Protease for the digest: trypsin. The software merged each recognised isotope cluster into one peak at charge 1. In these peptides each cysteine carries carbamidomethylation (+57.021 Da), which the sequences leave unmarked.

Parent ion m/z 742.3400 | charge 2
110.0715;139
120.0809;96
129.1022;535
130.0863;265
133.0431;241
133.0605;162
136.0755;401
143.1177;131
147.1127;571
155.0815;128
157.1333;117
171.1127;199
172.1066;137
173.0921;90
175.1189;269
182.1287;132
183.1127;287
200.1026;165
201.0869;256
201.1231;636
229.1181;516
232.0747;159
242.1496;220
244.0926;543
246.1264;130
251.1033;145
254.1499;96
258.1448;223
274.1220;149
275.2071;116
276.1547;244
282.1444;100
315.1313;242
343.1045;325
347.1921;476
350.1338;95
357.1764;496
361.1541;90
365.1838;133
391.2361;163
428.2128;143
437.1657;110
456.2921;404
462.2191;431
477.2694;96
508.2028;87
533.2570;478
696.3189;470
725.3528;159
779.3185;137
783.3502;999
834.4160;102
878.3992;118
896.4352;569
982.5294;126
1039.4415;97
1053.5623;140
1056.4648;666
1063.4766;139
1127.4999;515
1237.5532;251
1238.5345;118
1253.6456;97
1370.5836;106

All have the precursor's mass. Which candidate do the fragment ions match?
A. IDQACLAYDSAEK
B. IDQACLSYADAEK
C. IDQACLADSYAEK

B.

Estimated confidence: 0.99
Fragment ions:
ion	m/z
y1	147.1127
y2	276.1547
y3	347.1921
y4	462.2191
y5	533.2570
y6	696.3189
y7	783.3502
y8	896.4352
y9	1056.4648
y10	1127.4999
y12	1370.5836
b2	229.1181
b3	357.1764
b4	428.2128
y1-18	129.1022
y1-17	130.0863
y2-18	258.1448
y9-17	1039.4415
y11-18	1237.5532
y11-17	1238.5345
a2	201.1231
internal QA-28	172.1066
internal AE-28	173.0921
internal QA	200.1026
internal AE	201.0869
internal AC	232.0747
internal DQ	244.0926
internal CL-28	246.1264
internal SY	251.1033
internal CL	274.1220
internal DQA	315.1313
internal YAD	350.1338
internal CLS	361.1541
internal SYAD	437.1657
C(cam) immonium	133.0431
Y immonium	136.0755